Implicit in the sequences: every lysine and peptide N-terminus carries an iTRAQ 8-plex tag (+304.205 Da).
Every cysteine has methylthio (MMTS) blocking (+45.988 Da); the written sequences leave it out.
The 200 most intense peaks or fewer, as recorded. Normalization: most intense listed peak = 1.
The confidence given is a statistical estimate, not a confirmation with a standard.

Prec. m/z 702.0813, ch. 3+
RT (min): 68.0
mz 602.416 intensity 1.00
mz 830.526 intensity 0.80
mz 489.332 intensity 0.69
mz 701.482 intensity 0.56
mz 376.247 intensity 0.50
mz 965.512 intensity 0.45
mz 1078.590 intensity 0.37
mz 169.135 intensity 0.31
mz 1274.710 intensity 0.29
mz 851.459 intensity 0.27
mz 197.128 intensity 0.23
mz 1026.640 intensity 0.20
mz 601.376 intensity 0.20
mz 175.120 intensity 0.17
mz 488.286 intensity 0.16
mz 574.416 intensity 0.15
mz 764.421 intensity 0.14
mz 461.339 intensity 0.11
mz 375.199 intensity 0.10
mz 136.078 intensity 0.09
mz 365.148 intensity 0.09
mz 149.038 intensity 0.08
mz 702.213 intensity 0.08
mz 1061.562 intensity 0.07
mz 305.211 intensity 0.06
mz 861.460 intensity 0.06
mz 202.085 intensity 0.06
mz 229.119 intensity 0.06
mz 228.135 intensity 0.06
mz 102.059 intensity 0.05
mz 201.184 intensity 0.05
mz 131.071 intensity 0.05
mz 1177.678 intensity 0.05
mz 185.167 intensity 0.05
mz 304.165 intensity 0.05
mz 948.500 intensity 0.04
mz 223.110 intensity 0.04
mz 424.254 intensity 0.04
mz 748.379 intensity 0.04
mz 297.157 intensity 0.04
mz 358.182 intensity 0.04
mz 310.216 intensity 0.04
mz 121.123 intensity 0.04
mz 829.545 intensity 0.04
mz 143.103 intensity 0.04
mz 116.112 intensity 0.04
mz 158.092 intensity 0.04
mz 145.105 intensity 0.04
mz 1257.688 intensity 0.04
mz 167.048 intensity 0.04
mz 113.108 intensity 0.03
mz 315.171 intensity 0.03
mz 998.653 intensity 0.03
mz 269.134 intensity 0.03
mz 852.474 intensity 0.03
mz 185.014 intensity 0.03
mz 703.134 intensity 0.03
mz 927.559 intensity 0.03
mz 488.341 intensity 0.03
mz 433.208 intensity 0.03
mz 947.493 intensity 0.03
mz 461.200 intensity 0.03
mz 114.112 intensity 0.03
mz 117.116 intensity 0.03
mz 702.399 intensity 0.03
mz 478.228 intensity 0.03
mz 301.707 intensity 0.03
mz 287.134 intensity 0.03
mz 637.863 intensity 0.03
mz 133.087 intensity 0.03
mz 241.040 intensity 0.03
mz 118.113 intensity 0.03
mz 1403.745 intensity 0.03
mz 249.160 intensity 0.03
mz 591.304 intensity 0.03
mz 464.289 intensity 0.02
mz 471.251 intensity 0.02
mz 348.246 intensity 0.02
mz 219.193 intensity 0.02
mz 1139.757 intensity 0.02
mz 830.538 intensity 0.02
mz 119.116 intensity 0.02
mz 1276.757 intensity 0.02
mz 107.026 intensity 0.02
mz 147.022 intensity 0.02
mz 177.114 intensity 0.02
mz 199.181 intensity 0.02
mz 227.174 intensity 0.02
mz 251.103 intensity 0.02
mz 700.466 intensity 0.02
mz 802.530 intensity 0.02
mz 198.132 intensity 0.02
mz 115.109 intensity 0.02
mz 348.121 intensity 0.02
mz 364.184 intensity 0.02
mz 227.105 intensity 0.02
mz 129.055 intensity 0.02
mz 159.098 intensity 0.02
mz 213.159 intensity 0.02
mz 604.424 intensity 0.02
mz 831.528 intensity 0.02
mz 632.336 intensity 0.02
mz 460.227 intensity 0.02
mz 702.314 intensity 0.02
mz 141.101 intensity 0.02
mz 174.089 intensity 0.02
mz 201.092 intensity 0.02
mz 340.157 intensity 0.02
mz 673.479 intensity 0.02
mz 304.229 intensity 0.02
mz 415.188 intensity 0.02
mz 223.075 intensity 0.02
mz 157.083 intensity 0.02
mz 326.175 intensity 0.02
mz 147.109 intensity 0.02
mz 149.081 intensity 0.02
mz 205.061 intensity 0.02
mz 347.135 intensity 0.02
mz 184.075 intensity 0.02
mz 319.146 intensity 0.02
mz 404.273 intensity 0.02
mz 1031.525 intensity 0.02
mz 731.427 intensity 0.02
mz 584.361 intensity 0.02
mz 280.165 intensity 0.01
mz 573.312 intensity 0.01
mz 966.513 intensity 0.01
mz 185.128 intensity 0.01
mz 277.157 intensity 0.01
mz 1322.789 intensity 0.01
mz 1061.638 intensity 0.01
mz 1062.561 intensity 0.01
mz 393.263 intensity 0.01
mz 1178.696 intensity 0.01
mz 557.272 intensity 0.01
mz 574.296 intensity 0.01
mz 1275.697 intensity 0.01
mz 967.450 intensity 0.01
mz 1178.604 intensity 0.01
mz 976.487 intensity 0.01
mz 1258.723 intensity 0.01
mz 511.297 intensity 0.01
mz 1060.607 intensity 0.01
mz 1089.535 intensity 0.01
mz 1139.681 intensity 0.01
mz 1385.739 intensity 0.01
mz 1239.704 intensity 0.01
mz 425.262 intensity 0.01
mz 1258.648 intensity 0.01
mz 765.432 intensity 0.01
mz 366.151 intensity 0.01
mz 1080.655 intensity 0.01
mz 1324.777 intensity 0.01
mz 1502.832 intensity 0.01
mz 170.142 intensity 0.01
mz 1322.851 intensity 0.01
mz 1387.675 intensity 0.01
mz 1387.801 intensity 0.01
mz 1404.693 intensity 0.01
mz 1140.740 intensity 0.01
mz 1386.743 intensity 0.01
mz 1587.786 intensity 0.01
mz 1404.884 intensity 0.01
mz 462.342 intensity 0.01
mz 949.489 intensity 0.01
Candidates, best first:
1) ALLVEPVINSYLLAER: 0.99
Error: -1.2 ppm | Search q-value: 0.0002 | Species: Homo sapiens | Neutral mass: 2103.222 Da
Peaks accounted for:
113.108,reporter
114.112,reporter
115.109,reporter
116.112,reporter
117.116,reporter
118.113,reporter
119.116,reporter
121.123,reporter
136.078,imm Y
158.092,y1-NH3
169.135,internal-PV-CO
175.120,y1
185.128,internal-LA
197.128,internal-PV
198.132,internal-PV isotope
199.181,internal-LL-CO
213.159,internal-LV
223.110,internal-SY-CO
227.105,internal-EP
227.174,internal-LL
228.135,internal-IN
229.119,internal-VE
249.160,internal-YL-CO
251.103,internal-SY
277.157,internal-YL
287.134,y2-NH3
304.165,y2
305.211,cleaved tag
347.135,internal-NSY-H2O
364.184,internal-SYL
365.148,internal-NSY
366.151,internal-NSY isotope
375.199,y3
376.247,b1
424.254,internal-PVIN
425.262,internal-PVIN isotope
461.339,a2
462.342,a2 isotope
471.251,y4-NH3
478.228,internal-INSY
488.286,y4
489.332,b2
574.416,a3
601.376,y5
602.416,b3
637.863,y11²⁺
764.421,y6
765.432,y6 isotope
802.530,a5
830.526,b5
831.528,b5 isotope
851.459,y7
947.493,y8-H2O
965.512,y8
966.513,y8 isotope
998.653,a7
1026.640,b7
1061.562,y9-NH3
1062.561,y9-NH3 isotope
1078.590,y9
1139.757,b8
1177.678,y10
1257.688,y11-NH3
1274.710,y11
1322.789,b10-H2O
1385.739,y12-H2O
1386.743,y12-H2O isotope
1403.745,y12
1502.832,y13

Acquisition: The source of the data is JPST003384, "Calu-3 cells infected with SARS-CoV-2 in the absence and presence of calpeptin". organism=Homo sapiens. Sample details: strain: Calu-3; material: cells. The protein sample was treated with trypsin for digestion. Recorded on TripleTOF 5600.